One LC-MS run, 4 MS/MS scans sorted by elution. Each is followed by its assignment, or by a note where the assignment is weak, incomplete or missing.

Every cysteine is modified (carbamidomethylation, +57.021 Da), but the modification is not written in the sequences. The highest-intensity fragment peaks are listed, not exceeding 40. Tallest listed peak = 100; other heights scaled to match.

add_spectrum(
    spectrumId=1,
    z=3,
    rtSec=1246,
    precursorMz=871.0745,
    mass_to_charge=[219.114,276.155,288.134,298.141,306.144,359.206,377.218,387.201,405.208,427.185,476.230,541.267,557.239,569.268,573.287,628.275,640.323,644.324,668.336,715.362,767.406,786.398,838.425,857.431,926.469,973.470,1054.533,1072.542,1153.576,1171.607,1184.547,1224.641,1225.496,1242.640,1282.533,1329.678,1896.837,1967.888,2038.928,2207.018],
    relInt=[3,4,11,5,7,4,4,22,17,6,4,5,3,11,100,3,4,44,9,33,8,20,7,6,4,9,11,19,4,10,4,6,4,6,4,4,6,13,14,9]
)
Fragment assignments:
y2 276.16
y4 476.23
y5 573.29
y6 644.32
y7 715.36
y8 786.40
y9 857.43
y13 1225.50
y14 1282.53
b2 219.11
b3 306.14
b4 405.21
b12 973.47
b13 1072.54
b14 1171.61
b15 1242.64
b16 1329.68
b23 1896.84
b24 1967.89
b25 2038.93
b27 2207.02
y10-H3PO4 926.47
y14-H3PO4 1184.55
b3-H2O 288.13
b4-H2O 387.20
b13-H2O 1054.53
b15-H2O 1224.64
a4 377.22
parent-H3PO4^3+ 838.43
internal-PAE 298.14
internal-PAEE 427.19
Suggested sequence: FASVPSGGGGGVVVASGGGSS(ph)AAAAPAEEK (confidence 0.65); alternatively FASVPSGGGGGVVVASGGGS(ph)SAAAAPAEEK (confidence 0.30)

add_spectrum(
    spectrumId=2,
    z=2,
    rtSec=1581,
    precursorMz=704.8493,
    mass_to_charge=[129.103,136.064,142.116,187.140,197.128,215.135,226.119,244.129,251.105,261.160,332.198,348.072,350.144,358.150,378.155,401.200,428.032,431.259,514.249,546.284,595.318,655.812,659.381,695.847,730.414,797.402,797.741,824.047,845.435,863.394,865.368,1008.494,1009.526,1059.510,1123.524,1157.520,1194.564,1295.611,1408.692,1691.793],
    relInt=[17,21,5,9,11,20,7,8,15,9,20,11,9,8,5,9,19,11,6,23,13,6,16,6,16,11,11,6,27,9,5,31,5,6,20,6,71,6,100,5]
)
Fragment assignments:
y2 261.16
y3 332.20
y4 431.26
y5 546.28
y6 659.38
y7 730.41
y8 845.44
y9 1008.49
y10 1123.52
y11 1194.56
y12 1295.61
b2 215.14
b4 401.20
y1-H2O 129.10
y2-NH3 244.13
b2-H2O 197.13
b10-H2O 1059.51
parent-H2O^2+ 695.85
parent 1408.69
Suggested sequence: LTADYDALDVANK (confidence 0.99)
Stretches of unproven order: N12-K13

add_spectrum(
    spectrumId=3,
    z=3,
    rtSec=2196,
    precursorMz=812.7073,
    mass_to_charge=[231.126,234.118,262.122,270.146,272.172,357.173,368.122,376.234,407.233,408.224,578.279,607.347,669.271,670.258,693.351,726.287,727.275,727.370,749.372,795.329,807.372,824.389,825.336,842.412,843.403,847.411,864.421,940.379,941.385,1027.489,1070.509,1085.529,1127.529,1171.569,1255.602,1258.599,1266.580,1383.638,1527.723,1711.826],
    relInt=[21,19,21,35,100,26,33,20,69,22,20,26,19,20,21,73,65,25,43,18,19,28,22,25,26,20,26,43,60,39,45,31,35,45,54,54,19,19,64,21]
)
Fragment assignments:
y2 272.17
y5 669.27
y6 726.29
y7 825.34
y8 940.38
y14^2+ 843.40
b8 864.42
b9 1027.49
b11 1255.60
b12 1383.64
y7-H3PO4 727.37
y8-H3PO4 842.41
b8-NH3 847.41
Suggested sequence: KHPDADSLYVEQIDVGEST(ph)PR (confidence 0.85); alternatively KHPDADSLYVEQIDVGES(ph)TPR (confidence 0.10)
Stretches of unproven order: K1-S7, V10-E11, E17-T19, P20-R21

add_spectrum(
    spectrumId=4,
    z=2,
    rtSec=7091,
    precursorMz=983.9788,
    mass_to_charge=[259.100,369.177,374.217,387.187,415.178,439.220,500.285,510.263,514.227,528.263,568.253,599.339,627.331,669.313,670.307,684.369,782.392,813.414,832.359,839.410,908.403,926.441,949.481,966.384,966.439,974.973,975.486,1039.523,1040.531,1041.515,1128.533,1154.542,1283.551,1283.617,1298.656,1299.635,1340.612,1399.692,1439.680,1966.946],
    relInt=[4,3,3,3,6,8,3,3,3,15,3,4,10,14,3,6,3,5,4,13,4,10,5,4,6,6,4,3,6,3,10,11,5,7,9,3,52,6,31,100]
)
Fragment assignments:
y3 439.22
y4 568.25
y5 669.31
y6 782.39
y7 839.41
y8 926.44
y9 1039.52
y10 1154.54
y11 1283.62
y12 1340.61
y13 1439.68
b4 415.18
b5 528.26
b6 627.33
b7 684.37
b8 813.41
b10 1041.52
b11 1128.53
b13 1298.66
b14 1399.69
b5-H2O 510.26
a4 387.19
a6 599.34
parent-H2O^2+ 974.97
parent 1966.95
Suggested sequence: GVEEIVGEDLSGLTEYEK (confidence 0.99)
Stretches of unproven order: G1-E4, Y16-K18

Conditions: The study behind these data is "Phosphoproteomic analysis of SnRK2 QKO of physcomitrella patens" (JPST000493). Experimental condition: organism: Physcomitrella patens. The peptides result from digestion with trypsin. The data come from TripleTOF 5600.